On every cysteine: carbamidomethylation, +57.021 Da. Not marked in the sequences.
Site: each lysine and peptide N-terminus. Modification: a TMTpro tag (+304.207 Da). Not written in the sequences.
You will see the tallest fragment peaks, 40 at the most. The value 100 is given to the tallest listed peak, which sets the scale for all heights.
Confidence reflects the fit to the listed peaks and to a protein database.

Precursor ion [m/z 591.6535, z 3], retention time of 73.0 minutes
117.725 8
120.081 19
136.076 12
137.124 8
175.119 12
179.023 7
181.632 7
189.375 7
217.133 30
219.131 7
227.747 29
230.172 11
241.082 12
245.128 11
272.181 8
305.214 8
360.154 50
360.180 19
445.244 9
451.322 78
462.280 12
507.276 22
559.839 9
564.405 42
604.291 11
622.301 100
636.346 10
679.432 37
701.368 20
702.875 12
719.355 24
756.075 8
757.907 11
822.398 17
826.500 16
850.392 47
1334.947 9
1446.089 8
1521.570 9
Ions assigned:
* 120.081 = imm. F
* 217.133 = PF-CO internal
* 245.128 = PF internal
* 305.214 = tag ion
* 360.154 = PFD internal
* 451.322 = y1
* 462.280 = y5++
* 507.276 = b2
* 564.405 = y2
* 604.291 = b3-H2O
* 622.301 = b3
* 679.432 = y3
* 719.355 = b4
* 822.398 = a5
* 826.500 = y4
* 850.392 = b5
Sequence: SDDPMPFDIK (99%)
Elemental formula: C67[13C]14H127N13[15N]4O24S | Theoretical neutral mass: 1771.9312 Da | Precursor error: +4.2 ppm | Share of listed intensity explained: 68% | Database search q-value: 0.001 | Source protein: Carbonyl reductase [NADPH] 3 (CBR3, O75828) | Residues: 97-106 | Protein's organism: Homo sapiens | Neutral mass: 1771.939 Da

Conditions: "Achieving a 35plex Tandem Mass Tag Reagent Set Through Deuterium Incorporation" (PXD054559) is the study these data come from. Organism of origin: Homo sapiens. Conditions of this sample: material: cells. The proteins underwent trypsin digestion. Fragmented by HCD.